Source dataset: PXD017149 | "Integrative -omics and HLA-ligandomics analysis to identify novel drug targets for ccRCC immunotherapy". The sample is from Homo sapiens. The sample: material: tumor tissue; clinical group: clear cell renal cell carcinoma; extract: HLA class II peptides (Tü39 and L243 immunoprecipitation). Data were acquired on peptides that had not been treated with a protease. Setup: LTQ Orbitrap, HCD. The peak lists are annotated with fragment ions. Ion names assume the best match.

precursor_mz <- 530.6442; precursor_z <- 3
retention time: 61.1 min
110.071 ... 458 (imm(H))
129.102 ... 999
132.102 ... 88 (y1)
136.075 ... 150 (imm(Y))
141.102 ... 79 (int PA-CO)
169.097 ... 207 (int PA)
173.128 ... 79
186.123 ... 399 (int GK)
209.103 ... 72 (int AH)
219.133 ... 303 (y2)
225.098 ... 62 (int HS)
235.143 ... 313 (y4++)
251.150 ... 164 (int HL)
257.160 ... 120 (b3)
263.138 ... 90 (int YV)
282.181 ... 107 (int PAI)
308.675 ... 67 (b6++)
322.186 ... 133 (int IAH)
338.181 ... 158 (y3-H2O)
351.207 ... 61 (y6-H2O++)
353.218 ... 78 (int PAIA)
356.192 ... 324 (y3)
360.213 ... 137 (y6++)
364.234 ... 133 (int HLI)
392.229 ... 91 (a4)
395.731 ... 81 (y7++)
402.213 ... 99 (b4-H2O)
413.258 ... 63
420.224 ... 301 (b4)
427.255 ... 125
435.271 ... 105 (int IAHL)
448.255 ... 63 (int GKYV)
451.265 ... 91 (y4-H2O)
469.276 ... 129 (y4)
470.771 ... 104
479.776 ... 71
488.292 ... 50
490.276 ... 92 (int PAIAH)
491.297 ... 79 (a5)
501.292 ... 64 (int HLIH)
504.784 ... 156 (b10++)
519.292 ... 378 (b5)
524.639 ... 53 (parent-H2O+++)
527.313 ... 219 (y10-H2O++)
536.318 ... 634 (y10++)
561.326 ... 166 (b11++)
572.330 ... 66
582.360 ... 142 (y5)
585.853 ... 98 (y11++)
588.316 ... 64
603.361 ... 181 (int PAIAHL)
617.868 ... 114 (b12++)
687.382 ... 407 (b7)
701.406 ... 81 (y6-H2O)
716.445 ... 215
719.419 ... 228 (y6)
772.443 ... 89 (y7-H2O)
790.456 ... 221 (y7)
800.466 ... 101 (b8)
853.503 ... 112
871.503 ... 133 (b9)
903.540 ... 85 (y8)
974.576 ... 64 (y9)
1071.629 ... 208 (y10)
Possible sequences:
1. AGKYVPAIAHLIHSL [very strong]
PTMs: none | Chemical formula: C75H120N20O18 | Calculated mass: 1588.9089 Da | Precursor error: +1.1 ppm | Bond coverage: 12 of 14 | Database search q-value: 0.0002 | From protein: Probable serine carboxypeptidase CPVL (CPVL, Q9H3G5) | Residues: 206-220 | Organism: Homo sapiens | Observed mass: 1588.911 Da | Residues the ladder does not order: A1-K3